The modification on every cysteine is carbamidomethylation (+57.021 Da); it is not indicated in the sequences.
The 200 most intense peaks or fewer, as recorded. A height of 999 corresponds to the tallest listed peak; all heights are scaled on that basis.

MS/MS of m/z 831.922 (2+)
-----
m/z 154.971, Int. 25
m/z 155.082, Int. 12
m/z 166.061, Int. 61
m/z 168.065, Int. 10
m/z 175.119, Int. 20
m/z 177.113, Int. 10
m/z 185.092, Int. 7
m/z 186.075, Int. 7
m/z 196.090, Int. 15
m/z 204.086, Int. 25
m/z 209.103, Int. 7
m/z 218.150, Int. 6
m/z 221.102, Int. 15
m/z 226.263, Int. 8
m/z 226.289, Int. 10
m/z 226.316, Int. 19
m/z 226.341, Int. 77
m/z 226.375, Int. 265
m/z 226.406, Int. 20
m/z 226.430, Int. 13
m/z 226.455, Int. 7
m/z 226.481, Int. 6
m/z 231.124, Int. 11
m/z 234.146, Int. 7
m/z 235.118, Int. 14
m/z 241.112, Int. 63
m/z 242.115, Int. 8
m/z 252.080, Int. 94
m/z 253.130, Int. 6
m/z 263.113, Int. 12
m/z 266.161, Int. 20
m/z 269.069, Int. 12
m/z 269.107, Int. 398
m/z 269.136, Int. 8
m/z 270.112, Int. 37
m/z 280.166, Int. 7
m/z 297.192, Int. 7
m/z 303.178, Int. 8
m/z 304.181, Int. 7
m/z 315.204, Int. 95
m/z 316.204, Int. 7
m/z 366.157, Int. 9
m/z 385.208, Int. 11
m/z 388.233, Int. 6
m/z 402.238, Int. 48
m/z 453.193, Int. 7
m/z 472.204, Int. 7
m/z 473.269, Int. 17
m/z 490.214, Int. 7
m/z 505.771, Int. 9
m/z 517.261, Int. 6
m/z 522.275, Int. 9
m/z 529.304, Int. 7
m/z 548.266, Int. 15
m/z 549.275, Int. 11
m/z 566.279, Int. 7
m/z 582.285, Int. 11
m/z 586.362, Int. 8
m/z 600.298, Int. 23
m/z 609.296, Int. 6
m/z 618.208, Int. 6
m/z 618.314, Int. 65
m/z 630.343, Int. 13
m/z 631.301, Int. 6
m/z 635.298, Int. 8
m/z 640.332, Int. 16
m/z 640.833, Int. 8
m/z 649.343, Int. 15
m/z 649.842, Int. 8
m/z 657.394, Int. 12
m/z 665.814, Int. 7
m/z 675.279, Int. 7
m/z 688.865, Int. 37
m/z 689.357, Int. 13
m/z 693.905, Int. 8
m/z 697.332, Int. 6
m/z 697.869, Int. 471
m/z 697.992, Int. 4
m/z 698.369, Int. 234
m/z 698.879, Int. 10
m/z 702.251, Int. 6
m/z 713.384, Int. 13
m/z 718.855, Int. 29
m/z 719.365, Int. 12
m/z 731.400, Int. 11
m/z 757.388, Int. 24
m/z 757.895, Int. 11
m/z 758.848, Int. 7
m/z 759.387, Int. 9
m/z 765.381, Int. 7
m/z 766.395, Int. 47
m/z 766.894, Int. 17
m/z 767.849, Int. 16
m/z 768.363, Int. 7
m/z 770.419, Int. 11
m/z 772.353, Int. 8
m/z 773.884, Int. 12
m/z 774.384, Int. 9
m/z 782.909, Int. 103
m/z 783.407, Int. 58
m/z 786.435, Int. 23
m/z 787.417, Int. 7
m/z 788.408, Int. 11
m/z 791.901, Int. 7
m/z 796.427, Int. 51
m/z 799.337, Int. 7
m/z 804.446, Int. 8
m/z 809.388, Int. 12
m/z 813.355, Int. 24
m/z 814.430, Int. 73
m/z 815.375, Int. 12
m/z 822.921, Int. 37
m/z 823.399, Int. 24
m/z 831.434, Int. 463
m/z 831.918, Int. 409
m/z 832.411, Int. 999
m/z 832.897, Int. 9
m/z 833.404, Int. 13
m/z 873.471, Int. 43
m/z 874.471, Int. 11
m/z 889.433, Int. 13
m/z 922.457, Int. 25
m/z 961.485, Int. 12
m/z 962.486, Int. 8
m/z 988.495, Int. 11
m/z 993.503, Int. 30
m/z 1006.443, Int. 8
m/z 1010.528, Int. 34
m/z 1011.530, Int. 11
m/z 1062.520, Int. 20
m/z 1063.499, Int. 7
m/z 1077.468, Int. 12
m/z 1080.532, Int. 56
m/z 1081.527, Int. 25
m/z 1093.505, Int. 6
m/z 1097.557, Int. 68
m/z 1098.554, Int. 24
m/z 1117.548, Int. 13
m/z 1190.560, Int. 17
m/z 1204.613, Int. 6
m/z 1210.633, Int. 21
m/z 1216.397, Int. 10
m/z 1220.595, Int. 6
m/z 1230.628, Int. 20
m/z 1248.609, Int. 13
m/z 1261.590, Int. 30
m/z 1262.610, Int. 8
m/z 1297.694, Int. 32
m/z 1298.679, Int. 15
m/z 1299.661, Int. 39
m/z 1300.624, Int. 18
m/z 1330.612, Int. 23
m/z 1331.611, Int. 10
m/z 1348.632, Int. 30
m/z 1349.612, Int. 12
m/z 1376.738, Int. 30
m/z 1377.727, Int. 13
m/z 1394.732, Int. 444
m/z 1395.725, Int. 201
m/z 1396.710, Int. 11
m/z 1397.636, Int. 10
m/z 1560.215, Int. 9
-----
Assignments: 185.092 = internal PS; 218.150 = y2+; 235.118 = internal HP; 241.112 = a2+; 242.115 = a2+ M+1; 269.107 = b2+; 270.112 = b2+ M+1; 297.192 = y3-H2O+; 315.204 = y3+; 316.204 = y3+ M+1; 366.157 = b3+; 385.208 = y4-NH3+; 402.238 = y4+; 453.193 = b4+; 473.269 = y5+; 505.771 = y10++; 548.266 = b5-H2O+; 566.279 = b5+; 586.362 = y6+; 609.296 = internal PSLSHS; 631.301 = b12++; 635.298 = b6-H2O+; 640.332 = y13-H2O++; 640.833 = y13-H2O++ M+1; 649.343 = y13++; 649.842 = y13++ M+1; 657.394 = y7+; 665.814 = b13-H2O++; 688.865 = y14-H2O++; 689.357 = y14-NH3++; 697.869 = y14++; 698.369 = y14++ M+1; 757.388 = y15-H2O++; 757.895 = y15-H2O++ M+1; 766.395 = y15++; 766.894 = y15++ M+1; 772.353 = b7-H2O+; 786.435 = y8+; 822.921 = p-H2O++; 823.399 = p-NH3++; 831.918 = p++; 873.471 = y9+; 874.471 = y9+ M+1; 993.503 = y10-NH3+; 1006.443 = b9+; 1010.528 = y10+; 1011.530 = y10+ M+1; 1077.468 = b10+; 1080.532 = y11-NH3+; 1081.527 = y11-NH3+ M+1; 1097.557 = y11+; 1098.554 = y11+ M+1; 1190.560 = b11+; 1210.633 = y12+; 1261.590 = b12+; 1297.694 = y13+; 1330.612 = b13-H2O+; 1331.611 = b13-H2O+ M+1; 1348.632 = b13+; 1376.738 = y14-H2O+; 1394.732 = y14+; 1395.725 = y14+ M+1
Top hit: MHPSLSHSEALASPAK
Estimated probability: 90%
Competing matches: n/a
Modified residues: none | Calculated mass: 1661.8195 Da | Share of listed intensity explained: 50% | Cleavages seen: 14 of 15 | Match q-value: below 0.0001 | Protein match: Rapamycin-insensitive companion of mTOR (RICTOR, Q6R327) | Order taken from the database: A15-K16

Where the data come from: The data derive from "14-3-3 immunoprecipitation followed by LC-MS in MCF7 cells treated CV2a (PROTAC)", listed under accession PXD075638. The biological source of the sample is Homo sapiens. Conditions of this sample: strain: MCF7; material: cells; extract: pan-14-3-3 immunoprecipitation. Enzyme: trypsin. Tandem mass spectra were obtained on Orbitrap Exploris 480 by means of HCD fragmentation.